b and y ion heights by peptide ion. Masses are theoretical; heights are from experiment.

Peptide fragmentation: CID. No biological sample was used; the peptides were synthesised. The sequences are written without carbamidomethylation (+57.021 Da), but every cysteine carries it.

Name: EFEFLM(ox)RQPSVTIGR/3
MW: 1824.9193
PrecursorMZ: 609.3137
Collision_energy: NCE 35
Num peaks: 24
232.140 20 y2
277.118 30 b2
345.224 20 y3
365.216 170 y7(2+)
406.161 20 b3
446.272 170 y4
485.229 140 b7(2+)
507.296 140 y9(2+)
545.341 230 y5
549.258 230 b8(2+)
553.229 20 b4
580.814 350 y10(2+)
597.784 999 b9(2+)
632.373 150 y6
637.356 230 y11(2+)
641.300 40 b10(2+)
666.313 20 b5
690.834 40 b11(2+)
710.890 240 y12(2+)
729.425 519 y7
775.411 220 y13(2+)
813.349 30 b6
857.484 20 y8
1097.508 20 b8

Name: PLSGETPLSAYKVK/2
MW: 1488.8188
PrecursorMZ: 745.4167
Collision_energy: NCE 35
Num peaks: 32
211.144 10 b2
246.181 50 y2
298.176 80 b3
355.198 30 b4
374.276 60 y3
453.276 20 y8(2+)
484.240 150 b5
503.800 40 y9(2+)
537.340 100 y4
568.322 70 y10(2+)
585.288 190 b6
596.832 50 y11(2+)
608.377 90 y5
622.830 30 b12(2+)
640.348 919 y12(2+)
672.364 280 b13(2+)
682.341 30 b7
695.409 140 y6
696.890 230 y13(2+)
795.425 70 b8
808.493 30 y7
882.457 50 b9
905.545 999 y8
953.494 60 b10
1006.593 470 y9
1116.557 130 b11
1135.636 70 y10
1192.657 210 y11
1244.652 110 b12
1279.689 519 y12
1343.721 70 b13
1392.773 30 y13

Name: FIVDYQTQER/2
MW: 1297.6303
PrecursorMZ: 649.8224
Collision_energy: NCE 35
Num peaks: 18
261.160 280 b2
304.162 70 y2
360.228 90 b3
412.698 20 y6(2+)
432.220 100 y3
475.255 130 b4
519.746 290 y8(2+)
533.268 280 y4
576.288 40 y9(2+)
638.318 110 b5
661.326 250 y5
766.377 130 b6
824.390 300 y6
867.425 50 b7
939.417 679 y7
995.483 60 b8
1038.485 999 y8
1124.526 40 b9

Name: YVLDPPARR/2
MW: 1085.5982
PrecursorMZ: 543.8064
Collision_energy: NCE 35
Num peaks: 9
175.119 30 y1
250.159 60 y4(2+)
263.139 60 b2
298.685 999 y5(2+)
402.257 10 y3
491.250 210 b4
499.310 60 y4
596.363 330 y5
912.494 10 b8

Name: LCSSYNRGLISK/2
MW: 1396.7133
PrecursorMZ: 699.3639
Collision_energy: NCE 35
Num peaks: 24
234.145 260 y2
274.122 110 b2
347.229 140 y3
361.154 30 b3
460.313 30 y4
469.711 30 b8(2+)
517.334 100 y5
519.291 40 y9(2+)
526.253 60 b9(2+)
562.807 240 y10(2+)
582.795 20 b10(2+)
626.311 40 b11(2+)
642.822 460 y11(2+)
673.436 70 y6
787.478 140 y7
881.393 110 b7
938.415 90 b8
950.542 130 y8
1037.574 160 y9
1051.499 440 b9
1124.606 529 y10
1164.583 999 b10
1251.615 220 b11
1284.636 10 y11

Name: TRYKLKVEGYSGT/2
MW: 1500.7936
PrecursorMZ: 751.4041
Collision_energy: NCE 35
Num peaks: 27
258.156 50 b2
395.750 30 b6(2+)
420.709 10 y8(2+)
421.219 60 b3
427.182 20 y4
445.285 20 b7(2+)
477.251 20 y9(2+)
484.204 30 y5
509.806 100 b8(2+)
538.317 60 b9(2+)
549.314 180 b4
613.246 90 y6
619.848 999 b10(2+)
662.398 190 b5
663.364 490 b11(2+)
691.875 769 b12(2+)
700.880 280 y12(2+)
712.315 120 y7
790.493 460 b6
840.410 210 y8
889.562 430 b7
953.494 120 y9
1018.604 569 b8
1075.626 100 b9
1081.589 30 y10
1238.689 60 b10
1244.652 80 y11

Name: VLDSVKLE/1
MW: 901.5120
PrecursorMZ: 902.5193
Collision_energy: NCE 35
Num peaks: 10
328.187 20 b3
389.239 190 y3
415.219 50 b4
488.308 30 y4
514.287 190 b5
575.340 70 y5
642.382 100 b6
690.367 40 y6
755.466 999 b7
803.451 10 y7

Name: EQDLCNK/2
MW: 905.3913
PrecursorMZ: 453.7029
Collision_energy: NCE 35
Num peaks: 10
147.113 30 y1
258.108 20 b2
261.156 200 y2
389.182 10 y6(2+)
421.186 999 y3
486.219 20 b4
534.270 100 y4
646.250 20 b5
649.297 240 y5
760.293 30 b6

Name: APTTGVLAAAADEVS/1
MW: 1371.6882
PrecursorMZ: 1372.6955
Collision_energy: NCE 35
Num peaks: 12
527.282 20 b6
640.366 120 b7
711.404 180 b8
782.441 250 b9
846.420 30 y9
853.478 280 b10
924.515 170 b11
1039.542 250 b12
1168.584 480 b13
1204.606 10 y13
1267.653 999 b14
1301.658 10 y14